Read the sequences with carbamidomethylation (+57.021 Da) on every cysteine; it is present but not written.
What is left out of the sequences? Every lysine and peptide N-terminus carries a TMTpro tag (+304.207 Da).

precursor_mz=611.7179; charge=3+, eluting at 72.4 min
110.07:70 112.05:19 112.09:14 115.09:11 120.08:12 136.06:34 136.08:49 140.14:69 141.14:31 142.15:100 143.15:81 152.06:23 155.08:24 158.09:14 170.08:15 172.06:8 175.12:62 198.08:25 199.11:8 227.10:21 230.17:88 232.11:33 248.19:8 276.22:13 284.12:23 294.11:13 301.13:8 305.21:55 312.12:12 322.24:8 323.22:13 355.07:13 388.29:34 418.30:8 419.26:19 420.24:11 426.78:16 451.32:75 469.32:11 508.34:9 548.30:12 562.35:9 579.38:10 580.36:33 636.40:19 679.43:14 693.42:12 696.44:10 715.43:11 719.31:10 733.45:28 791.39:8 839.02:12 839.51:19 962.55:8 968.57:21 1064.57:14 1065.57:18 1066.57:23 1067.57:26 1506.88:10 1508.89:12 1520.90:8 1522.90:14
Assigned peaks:
451.32 → y1
508.34 → y2
579.38 → y3
636.40 → y4
733.45 → y5
469.32 → b3^2
562.35 → y3-NH3
136.08 → Imm-Y
305.21 → whole tag
What it could be:
1. KVTYPGAGK - 0.90
Molecular formula: C66[13C]21H144N14[15N]6O21
Precursor mass error: -1.2 ppm
Cleavages seen: 6 of 8
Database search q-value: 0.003
From protein: Nibrin (NBN, O60934)

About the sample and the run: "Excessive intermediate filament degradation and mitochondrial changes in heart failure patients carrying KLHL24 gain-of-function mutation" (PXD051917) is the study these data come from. The sample was taken from Homo sapiens. Protease used: trypsin. The measurements used Orbitrap Exploris 480 as the mass spectrometer and HCD for fragmentation.